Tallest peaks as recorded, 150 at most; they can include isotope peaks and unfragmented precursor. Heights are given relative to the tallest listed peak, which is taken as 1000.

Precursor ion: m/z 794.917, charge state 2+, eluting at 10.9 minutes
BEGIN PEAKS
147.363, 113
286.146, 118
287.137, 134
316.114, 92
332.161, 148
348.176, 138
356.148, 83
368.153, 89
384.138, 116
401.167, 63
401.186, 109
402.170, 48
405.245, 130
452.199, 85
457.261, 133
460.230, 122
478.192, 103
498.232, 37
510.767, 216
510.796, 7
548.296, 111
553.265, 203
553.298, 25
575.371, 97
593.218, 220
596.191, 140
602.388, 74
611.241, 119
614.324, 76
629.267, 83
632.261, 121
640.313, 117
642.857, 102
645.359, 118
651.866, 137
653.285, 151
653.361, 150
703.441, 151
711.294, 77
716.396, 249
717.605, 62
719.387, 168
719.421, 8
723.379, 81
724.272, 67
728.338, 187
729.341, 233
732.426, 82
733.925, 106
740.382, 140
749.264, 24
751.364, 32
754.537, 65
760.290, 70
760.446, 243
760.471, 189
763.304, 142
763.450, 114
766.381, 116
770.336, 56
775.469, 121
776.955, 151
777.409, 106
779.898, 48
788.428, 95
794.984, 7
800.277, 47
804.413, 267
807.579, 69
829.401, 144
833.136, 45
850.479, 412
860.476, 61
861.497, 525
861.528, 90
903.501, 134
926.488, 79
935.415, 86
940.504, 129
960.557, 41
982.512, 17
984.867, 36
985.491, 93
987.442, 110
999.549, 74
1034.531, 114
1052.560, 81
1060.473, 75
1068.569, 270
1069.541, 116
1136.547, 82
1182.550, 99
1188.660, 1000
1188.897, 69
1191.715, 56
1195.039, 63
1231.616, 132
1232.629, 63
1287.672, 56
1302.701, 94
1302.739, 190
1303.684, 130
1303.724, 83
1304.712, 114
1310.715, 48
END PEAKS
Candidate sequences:
- [Carbamidomethyl]-TQNPMVTGTSVLGVK | 60%
Fragment ions: b(2) (287.14), int(MVT) (332.16), b(3) (401.19), b(4) (498.23), y(6) (602.39), b(5) (629.27), y(13)-H2O²⁺ (642.86), y(13)²⁺ (651.87), y(7) (703.44), b(6) (728.34), y(8) (760.45), b(7) (829.40), y(9) (861.50), y(10) (960.56), b(9) (987.44), y(12) (1188.66), y(13) (1302.70)

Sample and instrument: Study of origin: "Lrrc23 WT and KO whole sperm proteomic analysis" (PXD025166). Sample: Mus musculus. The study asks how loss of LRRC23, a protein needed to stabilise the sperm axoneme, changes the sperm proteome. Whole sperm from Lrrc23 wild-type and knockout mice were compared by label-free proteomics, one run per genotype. Sample details: material: sperm; genotype: Lrrc23 knockout; extract: urea lysate, trypsin digest. Cleavage enzyme: trypsin. Which instrument? timsTOF Pro.